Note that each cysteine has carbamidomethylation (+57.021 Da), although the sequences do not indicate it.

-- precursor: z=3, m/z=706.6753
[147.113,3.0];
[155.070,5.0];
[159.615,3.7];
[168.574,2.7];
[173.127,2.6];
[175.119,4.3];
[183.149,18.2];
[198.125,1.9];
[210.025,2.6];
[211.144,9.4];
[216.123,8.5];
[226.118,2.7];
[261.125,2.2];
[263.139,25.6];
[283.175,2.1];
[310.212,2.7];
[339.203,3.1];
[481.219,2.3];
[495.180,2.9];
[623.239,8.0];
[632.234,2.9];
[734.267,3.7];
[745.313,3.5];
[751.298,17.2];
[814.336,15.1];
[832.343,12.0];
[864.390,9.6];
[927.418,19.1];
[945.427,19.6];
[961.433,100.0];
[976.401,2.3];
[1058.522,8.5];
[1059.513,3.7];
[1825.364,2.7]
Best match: YSHDELSILVPLQQCCR
Match probability: 0.99
Runners-up: nothing close
Modifications: only the fixed ones
Chemical formula: C90H144N26O29S2
Calculated monoisotopic mass: 2117.0034 Da
Error: +0.3 ppm
Matched intensity: 80%
Protein match: Extracellular serine/threonine protein kinase FAM20C (FAM20C, Q8IXL6)
Organism: Homo sapiens
Measured neutral mass: 2117.004 Da
Assigned peaks:
m/z 175.119: y1
m/z 183.149: int PL-CO
m/z 211.144: int PL
m/z 310.212: int LVP
m/z 339.203: int PLQ
m/z 481.219: y7++
m/z 495.180: y3
m/z 623.239: y4
m/z 632.234: b5
m/z 734.267: y5-NH3
m/z 745.313: b6
m/z 751.298: y5
m/z 814.336: b7-H2O
m/z 832.343: b7
m/z 864.390: y6
m/z 927.418: b8-H2O
m/z 945.427: b8
m/z 961.433: y7
m/z 1058.522: b9
m/z 1059.513: prec++

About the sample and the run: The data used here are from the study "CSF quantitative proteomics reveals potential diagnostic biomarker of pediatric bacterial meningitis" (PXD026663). Biological source: Homo sapiens. Conditions of this sample: material: cerebrospinal fluid. Proteolytic enzyme: trypsin. Measurements were performed with Q Exactive as the instrument. The software merged each recognised isotope cluster into one peak at charge 1.